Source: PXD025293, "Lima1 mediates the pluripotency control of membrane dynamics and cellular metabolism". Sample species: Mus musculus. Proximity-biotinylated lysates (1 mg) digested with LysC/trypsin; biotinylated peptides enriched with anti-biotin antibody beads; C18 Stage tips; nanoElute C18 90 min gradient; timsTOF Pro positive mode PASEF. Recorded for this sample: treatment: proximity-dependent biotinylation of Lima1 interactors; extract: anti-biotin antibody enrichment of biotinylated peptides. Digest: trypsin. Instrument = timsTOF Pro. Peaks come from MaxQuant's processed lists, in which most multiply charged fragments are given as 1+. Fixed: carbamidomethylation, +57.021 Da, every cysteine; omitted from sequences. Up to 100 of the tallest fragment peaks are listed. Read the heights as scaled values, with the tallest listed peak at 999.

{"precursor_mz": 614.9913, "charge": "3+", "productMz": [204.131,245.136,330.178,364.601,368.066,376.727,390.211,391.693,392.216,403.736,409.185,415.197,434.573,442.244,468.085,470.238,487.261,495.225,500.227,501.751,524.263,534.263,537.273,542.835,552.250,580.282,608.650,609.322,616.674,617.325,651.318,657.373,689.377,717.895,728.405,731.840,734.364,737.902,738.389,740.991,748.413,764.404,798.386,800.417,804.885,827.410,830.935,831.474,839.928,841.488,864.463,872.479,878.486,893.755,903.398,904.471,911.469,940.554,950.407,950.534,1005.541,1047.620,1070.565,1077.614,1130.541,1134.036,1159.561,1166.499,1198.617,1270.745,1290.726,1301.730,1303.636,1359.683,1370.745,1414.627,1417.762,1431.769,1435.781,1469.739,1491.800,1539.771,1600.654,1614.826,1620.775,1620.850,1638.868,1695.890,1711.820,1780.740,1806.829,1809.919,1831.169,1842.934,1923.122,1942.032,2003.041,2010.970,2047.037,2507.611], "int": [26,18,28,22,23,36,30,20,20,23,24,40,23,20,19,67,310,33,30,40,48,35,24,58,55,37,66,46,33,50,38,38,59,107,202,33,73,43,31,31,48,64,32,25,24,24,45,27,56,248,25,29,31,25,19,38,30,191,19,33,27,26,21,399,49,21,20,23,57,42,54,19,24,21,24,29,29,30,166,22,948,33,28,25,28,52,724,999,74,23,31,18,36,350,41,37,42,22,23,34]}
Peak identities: {"390.211": "y3 +NTR", "487.261": "y4 +P", "728.405": "y6 +LQ", "841.488": "y7 +I", "940.554": "y8 +V", "1077.614": "y9 +H", "1290.726": "y11 +NV", "689.377": "y12^2 +S", "717.895": "y13^2 +G", "1491.800": "y14 +G", "1638.868": "y15 +F", "1695.890": "y16 +G", "409.185": "b4", "470.238": "y4-17", "1417.762": "y13-17", "1620.850": "y15-18", "839.928": "y16-17^2", "609.322": "parent-17^3"}
Suggested sequence: FGFGGSNVHVILQPNTR
How sure: 99%
Modifications: none
Calculated monoisotopic mass: 1841.9537 Da
Matched intensity: 59%
Source protein: Fatty acid synthase (Fasn, P19096)
Taxon: Mus musculus
Precursor neutral mass: 1841.952 Da
Cleavage: one end was not made by the enzyme
Order taken from the database: N7-V8, L12-Q13, N15-R17